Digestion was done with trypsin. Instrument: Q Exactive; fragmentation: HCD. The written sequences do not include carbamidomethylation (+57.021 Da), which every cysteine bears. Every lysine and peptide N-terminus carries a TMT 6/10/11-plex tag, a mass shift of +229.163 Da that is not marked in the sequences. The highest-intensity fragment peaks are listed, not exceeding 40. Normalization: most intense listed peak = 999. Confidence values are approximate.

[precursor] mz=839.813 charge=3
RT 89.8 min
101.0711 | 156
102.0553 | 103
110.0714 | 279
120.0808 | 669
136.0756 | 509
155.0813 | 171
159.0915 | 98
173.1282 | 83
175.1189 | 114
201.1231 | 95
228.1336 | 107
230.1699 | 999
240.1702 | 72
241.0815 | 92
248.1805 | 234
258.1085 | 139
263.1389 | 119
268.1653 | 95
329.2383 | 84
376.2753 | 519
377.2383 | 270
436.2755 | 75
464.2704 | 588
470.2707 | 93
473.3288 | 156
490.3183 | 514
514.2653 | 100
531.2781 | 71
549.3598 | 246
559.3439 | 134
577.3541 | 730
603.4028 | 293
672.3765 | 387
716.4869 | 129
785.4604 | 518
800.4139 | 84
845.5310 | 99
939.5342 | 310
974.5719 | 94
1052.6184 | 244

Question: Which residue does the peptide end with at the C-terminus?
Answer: It is lysine (K).

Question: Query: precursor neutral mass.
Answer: 2516.417 Da, calculated as (m/z − 1.00728) × 3.

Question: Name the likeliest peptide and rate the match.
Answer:
1. VIDDLPGLYTVQEELINK | 99%

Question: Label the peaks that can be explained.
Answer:
* 101.0711 = Imm-Q
* 102.0553 = Imm-E
* 136.0756 = Imm-Y
* 230.1699 = whole tag
* 268.1653 = int(LPG)
* 329.2383 = b1
* 376.2753 = y1
* 490.3183 = y2
* 603.4028 = y3
* 672.3765 = b4
* 716.4869 = y4
* 785.4604 = b5
* 845.5310 = y5
* 939.5342 = b7
* 974.5719 = y6
* 1052.6184 = b8

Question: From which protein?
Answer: Collagen type VI alpha 3 chain (COL6A3, A0A669BIT2), residues 1208 to 1225.

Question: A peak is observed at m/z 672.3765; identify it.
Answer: Ion b4 is the peak at m/z 672.3765: the first 4 residues (VIDD), charge 1+.

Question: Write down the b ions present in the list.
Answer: b1, b4, b5, b7 and b8.